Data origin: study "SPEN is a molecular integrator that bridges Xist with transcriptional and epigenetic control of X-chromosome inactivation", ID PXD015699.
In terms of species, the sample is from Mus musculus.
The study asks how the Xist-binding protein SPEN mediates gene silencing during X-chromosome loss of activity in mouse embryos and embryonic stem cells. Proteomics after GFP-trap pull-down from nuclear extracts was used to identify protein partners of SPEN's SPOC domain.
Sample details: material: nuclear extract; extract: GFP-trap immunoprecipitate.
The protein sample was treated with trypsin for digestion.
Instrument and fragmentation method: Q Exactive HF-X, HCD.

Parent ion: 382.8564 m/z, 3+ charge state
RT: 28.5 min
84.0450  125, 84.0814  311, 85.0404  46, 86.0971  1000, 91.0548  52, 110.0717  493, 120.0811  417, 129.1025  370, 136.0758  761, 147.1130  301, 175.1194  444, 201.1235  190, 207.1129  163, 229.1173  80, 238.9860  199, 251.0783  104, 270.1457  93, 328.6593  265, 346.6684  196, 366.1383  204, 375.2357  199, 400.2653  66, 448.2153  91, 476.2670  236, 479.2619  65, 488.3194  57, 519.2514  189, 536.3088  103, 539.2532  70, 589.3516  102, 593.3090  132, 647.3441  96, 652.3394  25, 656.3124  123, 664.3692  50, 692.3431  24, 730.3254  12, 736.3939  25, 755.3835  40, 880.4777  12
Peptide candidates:
- YDIVHASGER 99%
Formula: C49H75N15O17
Calculated mass: 1145.5465 Da
Bonds covered: 5 of 9
Species: Mus musculus
Order not fixed by the main ion series: Y1-I3, S7-E9
Identified fragments: 84.05 Imm-E-H2O, 86.10 Imm-L/I, 110.07 Imm-H, 136.08 Imm-Y, 175.12 y1, 201.12 int(DI-CO), 229.12 int(DI), 328.66 y6^2+, 448.22 y4, 519.25 y5, 656.31 y6, 755.38 y7